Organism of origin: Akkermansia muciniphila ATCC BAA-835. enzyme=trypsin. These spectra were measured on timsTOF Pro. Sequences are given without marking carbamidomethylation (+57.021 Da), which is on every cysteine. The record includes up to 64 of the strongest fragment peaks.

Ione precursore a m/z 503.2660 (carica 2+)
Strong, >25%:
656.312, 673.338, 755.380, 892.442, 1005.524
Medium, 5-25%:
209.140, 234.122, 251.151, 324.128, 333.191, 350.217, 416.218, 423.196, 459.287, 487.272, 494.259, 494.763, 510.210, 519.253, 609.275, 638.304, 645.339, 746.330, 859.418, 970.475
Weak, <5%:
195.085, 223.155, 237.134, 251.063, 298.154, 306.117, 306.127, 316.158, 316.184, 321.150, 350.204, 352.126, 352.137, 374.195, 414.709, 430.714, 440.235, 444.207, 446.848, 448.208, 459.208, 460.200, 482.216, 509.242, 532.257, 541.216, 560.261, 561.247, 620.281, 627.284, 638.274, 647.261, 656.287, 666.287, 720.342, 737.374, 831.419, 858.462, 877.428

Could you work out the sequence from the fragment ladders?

In neutral form, the 2+ precursor at m/z 503.2660 has a mass of 1004.517 Da.

The y ions, taken from the C-terminus, build up from water plus a proton (19.018):
y2 333.191: +314.173 = possibly K + W (order not shown)
y? 519.253: +186.062 = possibly W, or A + D, or E + G (order not shown)
y? 656.312: +137.059 = H
y? 755.380: +99.068 = V
y? 892.442: +137.062 = H
What remains between the final y ion and the whole peptide (MH+)? 113.08 = L/I

b series, N-terminal residue first, counted from a proton (1.007):
b2 251.151: +250.144 = possibly H + L/I (order not shown)
b3 350.217: +99.066 = V
b4 487.272: +137.055 = H
b? 673.338: +186.066 = possibly W, or A + D, or E + G (order not shown)
b? 859.418: +186.080 = W
MH+ less water exceeds the last b ion by 128.10, corresponding to K

Together the steps give LHVH<186.066>WK, with each open stretch written as its mass. Leu and Ile weigh the same, so both are written L.

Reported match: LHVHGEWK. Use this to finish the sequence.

- GE: calculated 186.064, observed 186.066
Its calculated mass is 1004.519 Da, and the precursor gives 1004.517.

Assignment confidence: 0.99
Marked peaks:
| m/z | ion |
|---|---|
| 195.085 | internal HG |
| 209.140 | internal HV-CO |
| 223.155 | a_2 |
| 237.134 | internal HV |
| 251.151 | b_2 |
| 306.117 | internal HGE-H2O |
| 324.128 | internal HGE |
| 333.191 | y_2 |
| 350.217 | b_3 |
| 423.196 | internal VHGE |
| 487.272 | b_4 |
| 494.259 | precursor-H2O(2+) |
| 494.763 | precursor-H2O(2+) 13C |
| 510.210 | internal HGEW |
| 519.253 | y_4 |
| 638.304 | y_5-H2O |
| 645.339 | a_6 |
| 656.312 | y_5 |
| 673.338 | b_6 |
| 737.374 | y_6-H2O |
| 755.380 | y_6 |
| 831.419 | a_7 |
| 859.418 | b_7 |
| 892.442 | y_7 |
| 1005.524 | precursor |